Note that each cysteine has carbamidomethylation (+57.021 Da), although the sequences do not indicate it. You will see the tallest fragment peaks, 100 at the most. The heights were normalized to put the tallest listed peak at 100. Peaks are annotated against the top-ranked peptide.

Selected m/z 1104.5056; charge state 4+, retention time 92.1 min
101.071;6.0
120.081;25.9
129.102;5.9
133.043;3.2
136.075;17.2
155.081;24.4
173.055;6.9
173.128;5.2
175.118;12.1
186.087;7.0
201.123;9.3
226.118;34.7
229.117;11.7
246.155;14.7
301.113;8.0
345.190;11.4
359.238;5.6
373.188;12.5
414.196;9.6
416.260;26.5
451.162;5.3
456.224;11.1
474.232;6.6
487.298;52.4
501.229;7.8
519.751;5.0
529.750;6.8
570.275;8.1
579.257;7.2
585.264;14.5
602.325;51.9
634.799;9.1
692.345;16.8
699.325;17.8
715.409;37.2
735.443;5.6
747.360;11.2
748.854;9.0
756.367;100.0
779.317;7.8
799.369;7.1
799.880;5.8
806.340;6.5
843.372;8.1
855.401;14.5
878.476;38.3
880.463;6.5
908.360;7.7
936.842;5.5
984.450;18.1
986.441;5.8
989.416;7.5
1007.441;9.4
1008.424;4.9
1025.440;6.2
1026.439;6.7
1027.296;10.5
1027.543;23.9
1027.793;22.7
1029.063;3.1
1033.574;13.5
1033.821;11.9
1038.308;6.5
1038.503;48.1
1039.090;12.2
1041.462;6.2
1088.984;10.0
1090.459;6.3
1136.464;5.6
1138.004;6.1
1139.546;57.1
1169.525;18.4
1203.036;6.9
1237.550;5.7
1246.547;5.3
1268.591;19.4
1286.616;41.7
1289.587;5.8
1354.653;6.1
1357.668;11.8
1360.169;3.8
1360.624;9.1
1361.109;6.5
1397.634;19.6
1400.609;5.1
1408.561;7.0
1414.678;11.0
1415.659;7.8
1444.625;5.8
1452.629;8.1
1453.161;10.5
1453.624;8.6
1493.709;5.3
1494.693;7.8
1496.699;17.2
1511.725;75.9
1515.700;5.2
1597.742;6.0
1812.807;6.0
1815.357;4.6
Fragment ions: y1 +R (175.12), y2 +A (246.16), y3 +L (359.24), y4 +G (416.26), y5 +A (487.30), y6 +D (602.33), y7 +L (715.41), y8 +Y (878.48), y9 +C (1038.50), y9 2+ (519.75), y10 +T (1139.55), y10 2+ (570.28), y11 +F (1286.62), y12 +A (1357.67), y13 +G (1414.68), y14 +P (1511.73), y14 2+ (756.37), y37 3+ (1360.62), b4 (451.16), b5 +K (579.26), b6 +I (692.35), b7 +Y (855.40), b8 +E (984.45), b9 +G (1041.46), b10 +Q (1169.53), b10 2+ (585.26), b11 +V (1268.59), b11 2+ (634.80), b12 +E (1397.63), b12 2+ (699.33), b13 +V (1496.70), b13 2+ (748.85), b14 +T (1597.74), b14 2+ (799.37), b20 2+ (1138.00), b26 2+ (1452.63), y14-H2O (1493.71), y14-NH3 (1494.69), y14-H2O 2+ (747.36), y26-H2O 2+ (1400.61), b22-NH3 2+ (1237.55), internal PG (155.08), internal GD (173.06), internal VT-CO (173.13), internal GQ (186.09), internal VT (201.12), internal QP (226.12), internal VE (229.12), internal DGQ (301.11), internal PGAF (373.19), internal EGQV (414.20), internal PGAFT (474.23), imm(Q) (101.07), imm(F) (120.08), imm(C(cam)) (133.04), imm(Y) (136.08)
First choice: FGMDKIYEGQVEVTGDEYNVESIDGQPGAFTCYLDAGLAR [secure]
Mods: only the fixed ones
Monoisotopic mass: 4414.0046 Da
Intensity explained: 75%
Protein's organism: Homo sapiens
Precursor neutral mass: 4413.993 Da
Residues whose order the peaks leave open: F1-M3, G15-V20, E21-Q26

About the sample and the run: The origin of the sample is Homo sapiens. Sample details: extract: whole proteome; method: triplex SILAC (light/medium/heavy), basic reversed-phase fractionation, Q Exactive; silac mix: light lenalidomide 1 uM, medium lenalidomide 10 uM, heavy DMSO; fraction: 10. The enzyme used for digestion was trypsin. Fragmentation method: HCD.